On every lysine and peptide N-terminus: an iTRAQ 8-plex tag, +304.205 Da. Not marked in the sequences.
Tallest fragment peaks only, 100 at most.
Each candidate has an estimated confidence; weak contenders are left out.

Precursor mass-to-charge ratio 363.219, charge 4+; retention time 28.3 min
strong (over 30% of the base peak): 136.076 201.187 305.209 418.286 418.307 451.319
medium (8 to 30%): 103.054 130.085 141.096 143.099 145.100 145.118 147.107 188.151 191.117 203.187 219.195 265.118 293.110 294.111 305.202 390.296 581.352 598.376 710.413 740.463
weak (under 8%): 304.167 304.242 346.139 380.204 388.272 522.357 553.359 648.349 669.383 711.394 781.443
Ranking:
* IYEAAFK, probability 0.99
Modifications: only the fixed ones | Elemental formula: C55[13C]14H108N14[15N]2O17 | Calculated monoisotopic mass: 1448.8489 Da | Intensity explained: 52% | Backbone bonds with an ion: 6 of 6 | Protein match: acetate--CoA ligase (ADP-forming) (TEU_00495, A0A097QR24) | Location: 261-267 | Protein's organism: Thermococcus eurythermalis | Precursor neutral mass: 1448.847 Da | Stretches of unproven order: none
Marked peaks: 451.32 = y1; 598.38 = y2; 740.46 = y4; 418.31 = b1; 581.35 = b2; 710.41 = b3; 781.44 = b4; 390.30 = a1; 553.36 = a2; 265.12 = internal YE-CO; 293.11 = internal YE; 136.08 = Y immonium; 305.21 = cleaved tag

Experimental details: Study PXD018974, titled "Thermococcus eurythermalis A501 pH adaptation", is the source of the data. The analysed material came from Thermococcus eurythermalis. Recorded for this sample: strain: A501; material: cells; medium: Thermococcales rich medium; time: mid-exponential phase; mixed conditions: pH 4, pH 7 (control), pH 9; genome: CP008887-CP008888. Enzyme used for proteolysis: trypsin. The measurements were made on TripleTOF 5600.